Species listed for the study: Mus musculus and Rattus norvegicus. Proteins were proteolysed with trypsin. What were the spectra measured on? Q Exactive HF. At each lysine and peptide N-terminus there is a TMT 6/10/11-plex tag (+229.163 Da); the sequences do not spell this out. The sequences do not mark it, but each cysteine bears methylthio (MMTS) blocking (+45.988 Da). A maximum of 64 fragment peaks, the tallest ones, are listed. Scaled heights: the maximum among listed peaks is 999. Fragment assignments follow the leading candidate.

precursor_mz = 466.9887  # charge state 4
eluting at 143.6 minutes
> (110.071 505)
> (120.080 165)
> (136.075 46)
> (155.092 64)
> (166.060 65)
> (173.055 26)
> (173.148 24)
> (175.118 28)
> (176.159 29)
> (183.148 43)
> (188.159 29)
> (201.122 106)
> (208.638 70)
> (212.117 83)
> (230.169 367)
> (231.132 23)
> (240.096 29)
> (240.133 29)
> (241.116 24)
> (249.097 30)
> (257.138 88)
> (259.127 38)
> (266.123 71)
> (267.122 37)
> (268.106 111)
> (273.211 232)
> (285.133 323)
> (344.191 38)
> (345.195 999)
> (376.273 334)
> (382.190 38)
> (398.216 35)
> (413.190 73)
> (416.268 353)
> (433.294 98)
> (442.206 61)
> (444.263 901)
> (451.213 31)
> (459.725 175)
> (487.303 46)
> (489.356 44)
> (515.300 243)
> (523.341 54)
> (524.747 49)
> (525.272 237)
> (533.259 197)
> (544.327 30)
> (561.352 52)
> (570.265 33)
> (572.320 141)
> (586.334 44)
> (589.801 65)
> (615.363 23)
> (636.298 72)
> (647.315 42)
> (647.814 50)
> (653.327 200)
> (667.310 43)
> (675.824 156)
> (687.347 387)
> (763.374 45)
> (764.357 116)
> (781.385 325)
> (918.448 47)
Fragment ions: 376.273 -> y1, 525.272 -> y2, 653.327 -> y3, 781.385 -> y4, 918.448 -> y5, 459.725 -> y5++, 533.259 -> y6++, 589.801 -> y7++, 647.315 -> y8++, 675.824 -> y9++, 345.195 -> b1, 444.263 -> b2, 515.300 -> b3, 572.320 -> b4, 687.347 -> b5, 636.298 -> y3-NH3, 763.374 -> y4-H2O, 764.357 -> y4-NH3, 451.213 -> y5-NH3++, 524.747 -> y6-NH3++, 667.310 -> y9-NH3++, 416.268 -> a2, 487.303 -> a3, 544.327 -> a4, 173.055 -> int GD, 257.138 -> int FH-CO, 266.123 -> int HQ, 285.133 -> int FH, 398.216 -> int IFH, 413.190 -> int FHQ, 110.071 -> immonium H, 120.080 -> immonium F, 230.169 -> whole tag, 647.814 -> y8++ isotope
Possible sequences:
- DVAGDIFHQQCK: 99%
Mods: only the fixed ones; Chemical formula: C75[13C]8H131N19[15N]2O23S2; Monoisotopic mass: 1863.9377 Da; Matched intensity: 81%; Bond coverage: 11 of 11; Measured neutral mass: 1863.926 Da; Residues the ladder does not order: none